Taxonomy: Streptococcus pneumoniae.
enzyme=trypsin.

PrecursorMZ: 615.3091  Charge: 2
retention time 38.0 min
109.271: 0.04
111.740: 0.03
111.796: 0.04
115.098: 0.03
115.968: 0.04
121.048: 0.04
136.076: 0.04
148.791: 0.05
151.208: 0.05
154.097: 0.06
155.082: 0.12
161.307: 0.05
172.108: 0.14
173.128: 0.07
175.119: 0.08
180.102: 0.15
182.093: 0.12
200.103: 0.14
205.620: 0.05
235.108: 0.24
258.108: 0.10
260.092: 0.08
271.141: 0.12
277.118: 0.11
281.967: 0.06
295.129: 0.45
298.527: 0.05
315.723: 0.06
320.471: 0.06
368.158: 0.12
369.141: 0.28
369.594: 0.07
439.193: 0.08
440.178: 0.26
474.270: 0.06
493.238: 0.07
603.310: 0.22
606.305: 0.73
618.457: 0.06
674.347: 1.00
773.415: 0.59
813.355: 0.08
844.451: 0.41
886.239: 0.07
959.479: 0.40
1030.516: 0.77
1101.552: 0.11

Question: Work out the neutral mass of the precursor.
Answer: M = (m/z − 1.00728) × 2 = 1228.604 Da.

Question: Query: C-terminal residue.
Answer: R, arginine.

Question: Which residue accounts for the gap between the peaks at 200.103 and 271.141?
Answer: Delta = 71.038; match: alanine (A) (residue mass 71.037).

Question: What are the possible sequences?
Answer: QAADAVAEEAVR (firm)

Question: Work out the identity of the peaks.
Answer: 172.11: a2, 175.12: y1, 182.09: b2-H2O, 200.10: b2, 258.11: internal AAD, 271.14: b3, 368.16: b4-H2O, 369.14: b4-NH3, 439.19: b5-H2O, 440.18: b5-NH3, 474.27: y4, 603.31: y5, 606.31: precursor-H2O^2+, 674.35: y6, 773.42: y7, 844.45: y8, 959.48: y9, 1030.52: y10, 1101.55: y11

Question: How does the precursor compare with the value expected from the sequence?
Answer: Theoretical m/z 615.3097; mass error -0.9 ppm.